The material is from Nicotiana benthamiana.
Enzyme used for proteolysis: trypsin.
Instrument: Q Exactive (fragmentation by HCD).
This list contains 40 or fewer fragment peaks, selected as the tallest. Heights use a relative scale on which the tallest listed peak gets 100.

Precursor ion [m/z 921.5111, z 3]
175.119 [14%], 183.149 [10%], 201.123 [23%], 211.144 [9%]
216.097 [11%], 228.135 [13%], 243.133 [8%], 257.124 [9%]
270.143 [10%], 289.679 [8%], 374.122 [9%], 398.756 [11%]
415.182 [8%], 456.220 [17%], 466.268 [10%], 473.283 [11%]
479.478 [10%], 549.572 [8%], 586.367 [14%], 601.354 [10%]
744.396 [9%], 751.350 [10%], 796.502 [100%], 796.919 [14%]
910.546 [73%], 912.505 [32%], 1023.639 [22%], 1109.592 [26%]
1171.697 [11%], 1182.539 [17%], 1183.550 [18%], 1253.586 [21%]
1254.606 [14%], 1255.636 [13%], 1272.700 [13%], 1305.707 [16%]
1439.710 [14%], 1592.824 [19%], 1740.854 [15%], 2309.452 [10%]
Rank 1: DLNEGLLRPTPVSAEFLNPILNLAR - 90%
Formula: C124H204N34O37
Calculated mass: 2761.5127 Da
Precursor mass error: -0.4 ppm
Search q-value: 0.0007
Neutral mass: 2761.511 Da
Residues whose order the peaks leave open: D1-T10, P11-V12, S13-E15, P19-I20, N22-A24
Labelled peaks:
175.119: y1
183.149: int(PI-CO)
201.123: a2
211.144: int(PI)
228.135: int(LN)
398.756: y7^2
473.283: y4
586.367: y5
796.502: y7
796.919: b15^2
910.546: y8
1023.639: y9
1109.592: b10
1305.707: b12
1592.824: b15